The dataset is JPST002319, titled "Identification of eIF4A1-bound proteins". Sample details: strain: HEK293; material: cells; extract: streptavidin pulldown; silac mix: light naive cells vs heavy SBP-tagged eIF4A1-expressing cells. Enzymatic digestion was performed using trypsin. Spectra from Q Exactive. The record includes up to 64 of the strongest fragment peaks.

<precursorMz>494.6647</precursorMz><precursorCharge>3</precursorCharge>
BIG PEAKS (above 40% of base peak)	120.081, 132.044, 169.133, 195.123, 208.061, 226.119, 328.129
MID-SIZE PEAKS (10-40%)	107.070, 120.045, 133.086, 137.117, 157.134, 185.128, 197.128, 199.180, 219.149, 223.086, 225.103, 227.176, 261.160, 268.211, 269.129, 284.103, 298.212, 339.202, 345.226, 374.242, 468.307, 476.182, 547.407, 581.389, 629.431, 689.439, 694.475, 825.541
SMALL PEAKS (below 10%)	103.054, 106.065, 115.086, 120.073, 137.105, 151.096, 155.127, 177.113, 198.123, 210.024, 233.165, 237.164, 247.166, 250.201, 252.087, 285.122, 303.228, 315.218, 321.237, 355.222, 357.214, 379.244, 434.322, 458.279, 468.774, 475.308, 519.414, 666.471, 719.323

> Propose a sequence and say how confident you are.
* K(+8)AIIIFVPVPQLK(+8) (confidence 99%)

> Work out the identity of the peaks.
- 120.081: Imm-F
- 137.117: y1-H2O
- 155.127: y1
- 247.166: y4(2+)
- 250.201: y2-H2O
- 268.211: y2
- 298.212: int AII
- 303.228: b3-H2O
- 321.237: b3
- 339.202: int PQL
- 345.226: y6(2+)
- 374.242: int IIF
- 379.244: y3-NH3
- 434.322: b4
- 475.308: y4-H2O
- 519.414: a5
- 547.407: b5
- 689.439: y6
- 694.475: b6

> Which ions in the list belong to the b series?
b3, b4, b5 and b6.

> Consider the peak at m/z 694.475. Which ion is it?
m/z 694.475: b6, the first 6 residues (KAIIIF), charge 1+.